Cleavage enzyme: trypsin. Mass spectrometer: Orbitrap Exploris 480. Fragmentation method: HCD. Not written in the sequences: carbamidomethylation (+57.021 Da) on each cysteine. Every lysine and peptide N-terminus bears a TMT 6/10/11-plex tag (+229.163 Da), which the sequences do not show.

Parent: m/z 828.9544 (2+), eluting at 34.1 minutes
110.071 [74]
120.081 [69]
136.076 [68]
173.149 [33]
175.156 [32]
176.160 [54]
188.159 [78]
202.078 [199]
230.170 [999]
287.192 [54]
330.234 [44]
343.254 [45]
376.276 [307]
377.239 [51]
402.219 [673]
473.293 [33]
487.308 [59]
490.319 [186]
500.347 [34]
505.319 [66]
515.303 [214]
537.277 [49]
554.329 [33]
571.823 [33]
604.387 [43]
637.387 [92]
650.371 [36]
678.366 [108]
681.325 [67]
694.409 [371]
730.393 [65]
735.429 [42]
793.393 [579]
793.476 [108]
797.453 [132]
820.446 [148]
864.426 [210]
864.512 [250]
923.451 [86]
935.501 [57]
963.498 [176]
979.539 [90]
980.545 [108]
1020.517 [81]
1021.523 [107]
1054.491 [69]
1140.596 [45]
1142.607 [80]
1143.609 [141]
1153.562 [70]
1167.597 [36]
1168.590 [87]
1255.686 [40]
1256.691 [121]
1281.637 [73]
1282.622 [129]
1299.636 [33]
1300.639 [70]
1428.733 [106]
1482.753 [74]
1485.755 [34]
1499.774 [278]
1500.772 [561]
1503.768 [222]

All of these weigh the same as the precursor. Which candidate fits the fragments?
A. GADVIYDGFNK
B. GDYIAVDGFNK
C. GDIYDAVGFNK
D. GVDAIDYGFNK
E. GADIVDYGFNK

Best fit: C
A count of matched b and y ions gives 9 for A, 13 for B, 19 for C, 9 for D and 9 for E.

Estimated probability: 0.99
Assignments: y1 376.276; y2 490.319; y3 637.387; y4 694.409; y5 793.476; y6 864.512; y7 979.539; y8 1142.607; y9 1255.686; b1 287.192; b2 402.219; b3 515.303; b4 678.366; b5 793.393; b6 864.426; b7 963.498; b8 1020.517; b9 1167.597; b10 1281.637; y2-NH3 473.293; a3 487.308; a4 650.371; a7 935.501; parent-NH3++ 820.446; imm(F) 120.081; imm(Y) 136.076; tag ion 230.170; y7 iso1 980.545